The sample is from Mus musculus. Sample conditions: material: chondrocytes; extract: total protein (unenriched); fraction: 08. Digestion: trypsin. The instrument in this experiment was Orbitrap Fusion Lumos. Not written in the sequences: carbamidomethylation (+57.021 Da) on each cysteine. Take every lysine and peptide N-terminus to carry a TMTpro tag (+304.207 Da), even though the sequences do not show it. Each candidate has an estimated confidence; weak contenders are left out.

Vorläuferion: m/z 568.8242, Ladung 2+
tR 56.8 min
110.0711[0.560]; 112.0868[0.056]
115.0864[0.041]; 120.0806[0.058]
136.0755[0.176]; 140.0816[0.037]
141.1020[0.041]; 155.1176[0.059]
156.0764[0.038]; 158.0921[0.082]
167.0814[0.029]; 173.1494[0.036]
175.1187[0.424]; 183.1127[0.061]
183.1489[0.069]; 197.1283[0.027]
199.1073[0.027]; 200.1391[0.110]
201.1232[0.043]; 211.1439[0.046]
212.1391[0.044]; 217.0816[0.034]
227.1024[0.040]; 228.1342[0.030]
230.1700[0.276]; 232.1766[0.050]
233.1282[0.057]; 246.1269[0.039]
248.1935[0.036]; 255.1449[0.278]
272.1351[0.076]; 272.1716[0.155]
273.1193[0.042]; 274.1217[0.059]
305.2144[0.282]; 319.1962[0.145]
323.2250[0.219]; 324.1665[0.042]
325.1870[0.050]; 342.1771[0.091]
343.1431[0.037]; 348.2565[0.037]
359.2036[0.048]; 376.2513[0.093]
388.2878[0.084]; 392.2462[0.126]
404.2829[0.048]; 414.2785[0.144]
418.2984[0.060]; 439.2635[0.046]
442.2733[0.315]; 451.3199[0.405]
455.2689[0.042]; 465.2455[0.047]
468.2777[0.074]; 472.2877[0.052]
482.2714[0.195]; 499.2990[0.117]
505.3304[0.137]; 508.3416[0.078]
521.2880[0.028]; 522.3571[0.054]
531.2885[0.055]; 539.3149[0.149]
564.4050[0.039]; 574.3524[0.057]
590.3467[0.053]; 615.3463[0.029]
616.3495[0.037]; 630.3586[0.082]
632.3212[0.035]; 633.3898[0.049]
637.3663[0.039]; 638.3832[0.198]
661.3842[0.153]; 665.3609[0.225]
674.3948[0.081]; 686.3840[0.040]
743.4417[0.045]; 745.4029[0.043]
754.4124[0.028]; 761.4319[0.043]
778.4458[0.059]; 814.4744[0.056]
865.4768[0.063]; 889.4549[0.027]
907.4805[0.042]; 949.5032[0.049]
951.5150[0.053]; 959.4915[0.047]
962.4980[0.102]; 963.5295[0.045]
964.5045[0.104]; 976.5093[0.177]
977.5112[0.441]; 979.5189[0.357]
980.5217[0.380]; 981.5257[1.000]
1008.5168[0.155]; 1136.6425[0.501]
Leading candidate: SLCISPR (confidence 0.99)
Modifications: only the fixed ones
Error: -0.5 ppm
Matched intensity: 24%
Bonds covered: 6 of 6
Measured neutral mass: 1135.634 Da
Labelled peaks:
112.0868  imm. R-NH3
158.0921  y1-NH3
175.1187  y1
228.1342  y4-NH3++
255.1449  y2-NH3
272.1716  y2
305.2144  cleaved tag
342.1771  y3-NH3
359.2036  y3
392.2462  b1
472.2877  y4
505.3304  b2
632.3212  y5
637.3663  a3
665.3609  b3
745.4029  y6
778.4458  b4
865.4768  b5
1136.6425  prec